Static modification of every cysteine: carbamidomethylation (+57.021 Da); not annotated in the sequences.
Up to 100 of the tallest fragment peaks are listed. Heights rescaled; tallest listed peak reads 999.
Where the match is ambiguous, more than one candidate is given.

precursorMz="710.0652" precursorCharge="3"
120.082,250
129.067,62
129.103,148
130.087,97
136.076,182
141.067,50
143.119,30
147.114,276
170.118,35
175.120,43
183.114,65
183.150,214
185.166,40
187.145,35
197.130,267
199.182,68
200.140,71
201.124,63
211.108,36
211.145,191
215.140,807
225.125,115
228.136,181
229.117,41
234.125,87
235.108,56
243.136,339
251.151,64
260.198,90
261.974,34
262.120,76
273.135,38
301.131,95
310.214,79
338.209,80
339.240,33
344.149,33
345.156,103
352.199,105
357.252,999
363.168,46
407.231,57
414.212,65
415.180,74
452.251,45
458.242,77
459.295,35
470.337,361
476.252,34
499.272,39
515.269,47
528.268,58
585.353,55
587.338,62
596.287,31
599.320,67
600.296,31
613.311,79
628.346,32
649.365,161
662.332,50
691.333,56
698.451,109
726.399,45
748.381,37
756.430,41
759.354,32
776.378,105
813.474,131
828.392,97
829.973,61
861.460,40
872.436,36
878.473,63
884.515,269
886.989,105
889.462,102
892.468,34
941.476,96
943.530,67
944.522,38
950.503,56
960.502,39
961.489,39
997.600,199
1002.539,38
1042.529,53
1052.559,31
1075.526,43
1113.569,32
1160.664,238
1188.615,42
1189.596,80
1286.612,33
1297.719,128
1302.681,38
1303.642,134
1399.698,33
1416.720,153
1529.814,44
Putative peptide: ELINFTLHYIADLDIPIK
Posterior probability: 99%
Not ruled out: none in contention
Molecular formula: C101H158N22O28
Intensity explained: 67%
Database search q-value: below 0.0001
Order taken from the database: E1-L2, T6-L7, L13-D14
Assignments: 147.114 is y1; 260.198 is y2; 357.252 is y3; 470.337 is y4; 698.451 is y6; 813.474 is y7; 884.515 is y8; 997.600 is y9; 1160.664 is y10; 1297.719 is y11; 649.365 is y11^2+; 756.430 is y13^2+; 829.973 is y14^2+; 886.989 is y15^2+; 943.530 is y16^2+; 243.136 is b2; 129.103 is y1-18; 130.087 is y1-17; 339.240 is y3-18; 878.473 is y15-17^2+; 225.125 is b2-18; 338.209 is b3-18; 452.251 is b4-18; 599.320 is b5-18; 476.252 is b8-17^2+; 215.140 is a2; 183.150 is internal-IP-28; 200.140 is internal-IN-28; 211.145 is internal-IP; 228.136 is internal-IN; 234.125 is internal-NF-28; 251.151 is internal-LH; 262.120 is internal-NF; 273.135 is internal-HY-28; 301.131 is internal-HY; 344.149 is internal-DLD; 345.156 is internal-NFT-18; 352.199 is internal-TLH; 363.168 is internal-NFT; 499.272 is internal-FTLH; 120.082 is imm(F); 136.076 is imm(Y)

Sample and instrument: Organism of origin: Arabidopsis thaliana. Experimental condition: strain: Col-0; genotype: wild type; material: seedlings (cotyledons); treatment: lincomycin; time: 6 days after sowing; extract: soluble protein fraction. Digested with trypsin. Which instrument? Q Exactive.